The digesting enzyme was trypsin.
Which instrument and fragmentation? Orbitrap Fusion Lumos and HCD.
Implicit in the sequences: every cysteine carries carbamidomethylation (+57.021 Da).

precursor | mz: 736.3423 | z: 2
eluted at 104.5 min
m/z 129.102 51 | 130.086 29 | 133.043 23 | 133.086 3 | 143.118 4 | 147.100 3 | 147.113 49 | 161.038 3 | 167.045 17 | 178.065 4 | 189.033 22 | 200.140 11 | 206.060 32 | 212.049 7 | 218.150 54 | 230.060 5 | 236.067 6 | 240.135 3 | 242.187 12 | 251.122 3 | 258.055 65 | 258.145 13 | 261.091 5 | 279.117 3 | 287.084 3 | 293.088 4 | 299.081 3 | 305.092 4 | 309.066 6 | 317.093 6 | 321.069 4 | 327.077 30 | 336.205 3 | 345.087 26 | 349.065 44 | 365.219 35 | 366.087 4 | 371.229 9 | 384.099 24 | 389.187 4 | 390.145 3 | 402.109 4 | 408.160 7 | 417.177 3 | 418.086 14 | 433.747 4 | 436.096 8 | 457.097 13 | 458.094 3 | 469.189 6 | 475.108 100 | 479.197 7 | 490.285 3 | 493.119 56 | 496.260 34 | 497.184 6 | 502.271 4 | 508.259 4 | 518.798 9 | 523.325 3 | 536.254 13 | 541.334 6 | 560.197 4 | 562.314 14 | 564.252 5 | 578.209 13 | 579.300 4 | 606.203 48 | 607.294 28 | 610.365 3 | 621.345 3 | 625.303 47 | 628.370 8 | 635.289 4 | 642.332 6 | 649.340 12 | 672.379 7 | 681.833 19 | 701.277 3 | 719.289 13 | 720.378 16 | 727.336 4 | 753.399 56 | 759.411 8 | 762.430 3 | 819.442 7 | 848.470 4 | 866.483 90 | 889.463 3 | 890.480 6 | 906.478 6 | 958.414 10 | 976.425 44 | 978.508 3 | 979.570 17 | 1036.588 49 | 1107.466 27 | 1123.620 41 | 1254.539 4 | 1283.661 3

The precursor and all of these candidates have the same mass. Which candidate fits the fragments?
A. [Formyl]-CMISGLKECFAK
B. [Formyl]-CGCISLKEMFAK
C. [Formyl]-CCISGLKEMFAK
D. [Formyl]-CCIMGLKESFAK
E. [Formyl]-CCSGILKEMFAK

E.

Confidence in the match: 0.90
Annotated peaks:
129.102: y1-H2O
130.086: y1-NH3
133.043: imm(C(cam))
147.113: y1
161.038: a1
189.033: b1
200.140: y2-H2O
218.150: y2
240.135: int(KE-H2O)
242.187: int(LK)
251.122: int(MF-CO)
258.145: int(KE)
261.091: int(EM)
279.117: int(MF)
287.084: int(CSG-H2O)
305.092: int(CSG)
321.069: a2
349.065: b2
365.219: y3
371.229: int(LKE)
389.187: int(KEM)
408.160: int(EMF)
418.086: b3-H2O
433.747: y7^2+
436.096: b3
475.108: b4-H2O
479.197: int(EMFA)
490.285: y8^2+
493.119: b4
496.260: y4
502.271: int(LKEM)
518.798: y9^2+
536.254: int(KEMF)
562.314: y10^2+
578.209: a5
606.203: b5
607.294: y5-H2O
625.303: y5
642.332: y11^2+
701.277: b6-H2O
719.289: b6
727.336: parent-H2O^2+
753.399: y6
848.470: y7-H2O
866.483: y7
958.414: b8-H2O
976.425: b8
979.570: y8
1036.588: y9
1107.466: b9
1123.620: y10
1254.539: b10
1283.661: y11